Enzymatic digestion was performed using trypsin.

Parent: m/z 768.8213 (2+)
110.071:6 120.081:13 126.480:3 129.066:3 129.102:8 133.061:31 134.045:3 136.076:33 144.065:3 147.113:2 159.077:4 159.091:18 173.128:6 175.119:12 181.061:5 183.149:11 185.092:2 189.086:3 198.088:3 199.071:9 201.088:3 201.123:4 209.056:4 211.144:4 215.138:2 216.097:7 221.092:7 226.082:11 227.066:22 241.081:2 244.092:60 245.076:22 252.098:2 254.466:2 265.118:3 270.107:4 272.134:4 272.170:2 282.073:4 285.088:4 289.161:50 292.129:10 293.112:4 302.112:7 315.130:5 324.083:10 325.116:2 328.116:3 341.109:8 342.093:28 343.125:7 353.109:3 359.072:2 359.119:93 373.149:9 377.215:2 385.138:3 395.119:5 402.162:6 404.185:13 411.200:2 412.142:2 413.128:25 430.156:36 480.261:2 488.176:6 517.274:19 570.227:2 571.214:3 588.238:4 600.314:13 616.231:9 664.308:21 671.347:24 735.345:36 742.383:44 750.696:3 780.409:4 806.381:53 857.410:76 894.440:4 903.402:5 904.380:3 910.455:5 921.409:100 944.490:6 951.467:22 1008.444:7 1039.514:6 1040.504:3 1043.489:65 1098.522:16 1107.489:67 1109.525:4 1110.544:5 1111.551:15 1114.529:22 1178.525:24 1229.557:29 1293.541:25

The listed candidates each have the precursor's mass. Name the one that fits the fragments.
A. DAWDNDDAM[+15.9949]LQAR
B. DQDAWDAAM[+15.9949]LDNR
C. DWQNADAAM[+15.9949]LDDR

Answer: B (DQDAWDAAM[+15.9949]LDNR). Per candidate, the matched b and y ions number 3 for A, 15 for B and 4 for C.

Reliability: 99%
What each peak is: 159.091 immonium W, 175.119 y1+, 216.097 a2+, 226.082 b2-H2O+, 227.066 b2-NH3+, 244.092 b2+, 272.134 y2-NH3+, 289.161 y2+, 302.112 int. WD, 315.130 int. QDA, 341.109 b3-H2O+, 342.093 b3-NH3+, 359.119 b3+, 373.149 int. DAW, 402.162 a4+, 404.185 y3+, 412.142 b4-H2O+, 413.128 b4-NH3+, 430.156 b4+, 488.176 int. DAWD, 517.274 y4+, 588.238 a5+, 616.231 b5+, 664.308 y5+, 671.347 y6-CH4SO+, 735.345 y6+, 742.383 y7-CH4SO+, 806.381 y7+, 857.410 y8-CH4SO+, 903.402 y8-H2O+, 904.380 y8-NH3+, 921.409 y8+, 1043.489 y9-CH4SO+, 1107.489 y9+, 1114.529 y10-CH4SO+, 1178.525 y10+, 1229.557 y11-CH4SO+, 1293.541 y11+
Probable second peptide in the scan: YGAFFGNQQFTTR [z=2] - 221.092 b2+, 292.129 b3+, 377.215 y3+, 894.440 y7+, 951.467 y8+